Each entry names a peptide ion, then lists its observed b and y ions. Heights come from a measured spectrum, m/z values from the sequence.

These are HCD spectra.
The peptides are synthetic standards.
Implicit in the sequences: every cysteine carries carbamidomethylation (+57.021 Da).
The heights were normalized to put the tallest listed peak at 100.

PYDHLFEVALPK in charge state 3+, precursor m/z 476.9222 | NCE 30
"147.11","30" = y1+
"244.17","100" = y2+
"257.11","14" = b4++
"313.65","13" = b5++
"357.25","11" = y3+
"387.18","13" = b6++
"428.29","18" = y4+
"451.71","34" = b7++
"501.24","29" = b8++
"513.21","59" = b4+
"527.36","15" = y5+
"584.82","11" = y10++
"626.29","24" = b5+
"656.40","22" = y6+
"666.35","24" = y11++
"803.47","31" = y7+
"902.40","17" = b7+
"916.55","9" = y8+
"1072.51","18" = b9+

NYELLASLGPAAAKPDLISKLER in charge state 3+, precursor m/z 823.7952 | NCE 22
"175.12","6" = y1+
"278.11","28" = b2+
"407.16","23" = b3+
"520.24","24" = b4+
"633.32","18" = b5+
"635.38","7" = y11++
"704.36","21" = b6+
"706.42","9" = y13++
"754.94","30" = y14++
"783.45","100" = y15++
"791.39","25" = b7+
"806.42","11" = b16++
"840.00","34" = y16++
"883.51","53" = y17++
"904.48","11" = b8+
"919.03","86" = y18++
"975.57","52" = y19++
"1032.11","29" = y20++
"1058.55","15" = b10+
"1096.64","30" = y21++
"1129.59","16" = b11+

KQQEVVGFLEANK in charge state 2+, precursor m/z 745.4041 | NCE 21
"147.11","12" = y1+
"257.16","6" = b2+
"261.16","16" = y2+
"332.19","29" = y3+
"385.21","14" = b7++
"385.22","14" = b3+
"461.24","22" = y4+
"514.26","3" = b4+
"574.32","16" = y5+
"613.33","24" = b5+
"615.33","4" = b11++
"672.35","48" = b12++
"681.36","100" = y12++
"712.40","47" = b6+
"721.39","5" = y6+
"769.42","6" = b7+
"778.41","57" = y7+
"877.48","48" = y8+
"916.49","16" = b8+
"976.55","23" = y9+
"1029.57","18" = b9+
"1105.59","16" = y10+
"1158.62","23" = b10+
"1229.65","15" = b11+
"1233.65","45" = y11+
"1343.70","6" = b12+
"1361.71","23" = y12+